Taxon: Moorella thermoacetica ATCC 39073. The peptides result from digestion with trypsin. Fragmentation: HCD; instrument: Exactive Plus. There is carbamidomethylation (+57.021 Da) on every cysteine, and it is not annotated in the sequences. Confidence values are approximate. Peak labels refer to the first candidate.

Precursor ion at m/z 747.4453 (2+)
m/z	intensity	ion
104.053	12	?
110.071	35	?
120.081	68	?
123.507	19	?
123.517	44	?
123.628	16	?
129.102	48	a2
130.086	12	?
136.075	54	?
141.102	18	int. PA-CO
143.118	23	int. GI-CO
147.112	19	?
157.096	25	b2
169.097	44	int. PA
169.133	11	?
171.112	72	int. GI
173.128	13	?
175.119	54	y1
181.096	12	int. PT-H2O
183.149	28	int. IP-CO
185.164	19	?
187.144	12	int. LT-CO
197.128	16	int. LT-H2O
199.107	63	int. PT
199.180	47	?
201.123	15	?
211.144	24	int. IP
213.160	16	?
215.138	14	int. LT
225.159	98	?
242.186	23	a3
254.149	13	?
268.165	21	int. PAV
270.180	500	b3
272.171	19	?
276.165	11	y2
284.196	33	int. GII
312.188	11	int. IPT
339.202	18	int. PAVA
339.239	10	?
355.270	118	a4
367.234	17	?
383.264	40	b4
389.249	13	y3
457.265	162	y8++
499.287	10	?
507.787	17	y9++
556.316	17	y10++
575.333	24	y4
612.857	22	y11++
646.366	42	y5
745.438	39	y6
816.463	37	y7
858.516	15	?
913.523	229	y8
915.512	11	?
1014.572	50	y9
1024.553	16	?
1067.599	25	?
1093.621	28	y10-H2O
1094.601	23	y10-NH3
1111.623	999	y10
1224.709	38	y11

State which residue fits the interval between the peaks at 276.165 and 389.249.
The step is 113.084; leucine or isoleucine (L/I) has residue mass 113.084 and matches it.

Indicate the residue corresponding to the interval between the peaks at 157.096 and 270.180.
Observed difference: 113.084. Matching residue: leucine or isoleucine (L/I). Residue mass: 113.084.

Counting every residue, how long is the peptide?
Peptide length = 14 residues.

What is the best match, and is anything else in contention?
VGIIPTPAVAWLTR, almost certain